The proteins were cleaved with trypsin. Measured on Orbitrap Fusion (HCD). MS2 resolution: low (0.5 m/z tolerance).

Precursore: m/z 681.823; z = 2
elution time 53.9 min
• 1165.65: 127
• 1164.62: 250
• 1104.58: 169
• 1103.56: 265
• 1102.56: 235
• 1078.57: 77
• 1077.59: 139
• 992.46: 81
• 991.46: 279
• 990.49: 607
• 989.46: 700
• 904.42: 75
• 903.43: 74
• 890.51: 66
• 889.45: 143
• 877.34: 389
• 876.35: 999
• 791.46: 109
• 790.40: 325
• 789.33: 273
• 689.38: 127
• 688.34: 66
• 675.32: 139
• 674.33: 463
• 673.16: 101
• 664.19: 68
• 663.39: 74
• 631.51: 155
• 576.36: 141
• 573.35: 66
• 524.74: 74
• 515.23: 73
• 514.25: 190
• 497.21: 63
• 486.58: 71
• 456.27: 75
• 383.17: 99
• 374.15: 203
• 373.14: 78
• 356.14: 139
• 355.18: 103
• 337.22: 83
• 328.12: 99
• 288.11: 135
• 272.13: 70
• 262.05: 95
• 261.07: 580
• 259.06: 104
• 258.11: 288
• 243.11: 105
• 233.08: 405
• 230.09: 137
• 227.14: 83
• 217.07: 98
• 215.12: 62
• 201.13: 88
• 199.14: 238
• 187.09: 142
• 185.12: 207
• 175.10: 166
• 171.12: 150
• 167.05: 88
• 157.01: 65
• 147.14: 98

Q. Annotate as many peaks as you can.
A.
  157.01 y1-H2O
  175.10 y1
  233.08 a2
  243.11 b2-H2O
  261.07 b2
  288.11 y2
  356.14 b3-H2O
  374.15 b3
  497.21 y4-NH3
  514.25 y4
  515.23 y4 13C
  674.33 y5
  675.32 y5 13C
  689.38 b6
  789.33 y6
  876.35 y7
  877.34 y7 13C
  989.46 y8
  1102.56 y9

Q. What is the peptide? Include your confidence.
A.
1. EMILSDC[Carbamidomethyl]PELR, firm

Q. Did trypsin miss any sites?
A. Missed sites: 0.

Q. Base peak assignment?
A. The peak at m/z 876.35 belongs to y7, i.e. the last 7 residues (SDCPELR), charge 1+.